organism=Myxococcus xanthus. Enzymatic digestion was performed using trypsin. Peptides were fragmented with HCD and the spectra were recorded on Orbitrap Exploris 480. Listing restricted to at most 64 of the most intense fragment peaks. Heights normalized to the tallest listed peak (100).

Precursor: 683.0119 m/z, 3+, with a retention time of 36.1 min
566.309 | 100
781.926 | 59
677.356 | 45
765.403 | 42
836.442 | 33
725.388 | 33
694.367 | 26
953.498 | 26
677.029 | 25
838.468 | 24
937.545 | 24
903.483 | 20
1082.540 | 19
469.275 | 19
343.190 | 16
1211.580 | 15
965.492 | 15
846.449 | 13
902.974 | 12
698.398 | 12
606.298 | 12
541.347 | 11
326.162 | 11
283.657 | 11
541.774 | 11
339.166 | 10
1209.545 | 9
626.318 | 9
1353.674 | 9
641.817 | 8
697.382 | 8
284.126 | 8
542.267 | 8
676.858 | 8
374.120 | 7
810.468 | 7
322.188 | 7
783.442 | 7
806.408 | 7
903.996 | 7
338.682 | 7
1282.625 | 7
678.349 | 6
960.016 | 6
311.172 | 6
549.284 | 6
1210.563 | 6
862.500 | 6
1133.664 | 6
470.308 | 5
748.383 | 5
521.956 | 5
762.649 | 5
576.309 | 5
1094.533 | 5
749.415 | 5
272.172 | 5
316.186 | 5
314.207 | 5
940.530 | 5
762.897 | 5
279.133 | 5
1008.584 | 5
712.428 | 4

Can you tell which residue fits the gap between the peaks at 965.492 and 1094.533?
It works out to 129.041, which fits glutamate (E) (residue mass 129.043).

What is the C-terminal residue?
Arginine [R].

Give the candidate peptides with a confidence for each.
WRPWVLDEEAAQPFFR
Match confidence: confident
Other contenders: nothing close

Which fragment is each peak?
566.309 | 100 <y4>
781.926 | 59 <n/a>
677.356 | 45 <n/a>
765.403 | 42 <y6>
836.442 | 33 <y7>
725.388 | 33 <b5>
694.367 | 26 <y5>
953.498 | 26 <b7>
677.029 | 25 <n/a>
838.468 | 24 <b6>
937.545 | 24 <n/a>
903.483 | 20 <n/a>
1082.540 | 19 <b8>
469.275 | 19 <n/a>
343.190 | 16 <b2>
1211.580 | 15 <b9>
965.492 | 15 <y8>
846.449 | 13 <n/a>
902.974 | 12 <n/a>
698.398 | 12 <n/a>
606.298 | 12 <b9^2>
541.347 | 11 <n/a>
326.162 | 11 <b2-17>
283.657 | 11 <y4^2>
541.774 | 11 <b8^2>
339.166 | 10 <n/a>
1209.545 | 9 <y10>
626.318 | 9 <b4>
1353.674 | 9 <b11>
641.817 | 8 <b10^2>
697.382 | 8 <n/a>
284.126 | 8 <n/a>
542.267 | 8 <n/a>
676.858 | 8 <n/a>
374.120 | 7 <DEE internal>
810.468 | 7 <n/a>
322.188 | 7 <y2>
783.442 | 7 <n/a>
806.408 | 7 <n/a>
903.996 | 7 <n/a>
338.682 | 7 <n/a>
1282.625 | 7 <b10>
678.349 | 6 <n/a>
960.016 | 6 <n/a>
311.172 | 6 <n/a>
549.284 | 6 <y4-17>
1210.563 | 6 <n/a>
862.500 | 6 <n/a>
1133.664 | 6 <n/a>
470.308 | 5 <n/a>
748.383 | 5 <y6-17>
521.956 | 5 <n/a>
762.649 | 5 <n/a>
576.309 | 5 <n/a>
1094.533 | 5 <y9>
749.415 | 5 <n/a>
272.172 | 5 <n/a>
316.186 | 5 <n/a>
314.207 | 5 <n/a>
940.530 | 5 <n/a>
762.897 | 5 <n/a>
279.133 | 5 <n/a>
1008.584 | 5 <n/a>
712.428 | 4 <n/a>
Probably co-isolated: LVTELGVLDVAPGEIAVVPR, charge 3, m/z 683.06; its peaks: 272.172 y2; 314.207 b3; 470.308 y4; 541.347 y5; 712.428 b7; 937.545 y9; 940.530 b9; 1008.584 y10